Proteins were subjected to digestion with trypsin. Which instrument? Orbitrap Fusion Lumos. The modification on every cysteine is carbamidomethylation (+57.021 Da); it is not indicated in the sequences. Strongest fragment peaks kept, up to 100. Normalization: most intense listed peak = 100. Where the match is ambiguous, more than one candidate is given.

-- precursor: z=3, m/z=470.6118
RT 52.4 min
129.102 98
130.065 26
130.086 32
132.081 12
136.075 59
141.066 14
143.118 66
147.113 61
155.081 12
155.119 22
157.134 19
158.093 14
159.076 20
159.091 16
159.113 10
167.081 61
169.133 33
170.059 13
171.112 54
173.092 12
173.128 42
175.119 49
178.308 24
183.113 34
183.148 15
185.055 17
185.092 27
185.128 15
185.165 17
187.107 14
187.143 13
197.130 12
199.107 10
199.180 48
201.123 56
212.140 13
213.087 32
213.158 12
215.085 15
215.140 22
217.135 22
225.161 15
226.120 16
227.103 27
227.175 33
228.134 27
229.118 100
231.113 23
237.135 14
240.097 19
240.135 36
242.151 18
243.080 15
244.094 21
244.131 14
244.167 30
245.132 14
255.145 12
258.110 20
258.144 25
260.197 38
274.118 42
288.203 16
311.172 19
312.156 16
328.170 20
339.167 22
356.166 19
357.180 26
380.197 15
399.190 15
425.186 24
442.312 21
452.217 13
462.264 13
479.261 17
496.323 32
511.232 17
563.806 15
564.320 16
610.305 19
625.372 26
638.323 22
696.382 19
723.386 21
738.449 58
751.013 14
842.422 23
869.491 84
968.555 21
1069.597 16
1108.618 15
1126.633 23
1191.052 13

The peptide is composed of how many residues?
The peptide has 13 residues.

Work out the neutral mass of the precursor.
The neutral mass is 1408.814 Da, from (m/z − 1.00728) × 3.

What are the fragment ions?
147.113 = y1; 260.197 = y2; 496.323 = y4; 625.372 = y5; 738.449 = y6; 869.491 = y7; 968.555 = y8; 1069.597 = y9; 1126.633 = y10; 171.112 = b2; 129.102 = y1-H2O; 130.086 = y1-NH3; 1108.618 = y10-H2O; 143.118 = a2; 228.134 = int(GIG); 240.135 = int(GTV-H2O); 258.144 = int(GTV); 479.261 = int(LEHV); 511.232 = int(MLEH)

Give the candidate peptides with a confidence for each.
{"LGIGTVMLEHVLK": "99%"}

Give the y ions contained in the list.
y1, y2, y4, y5, y6, y7, y8, y9 and y10.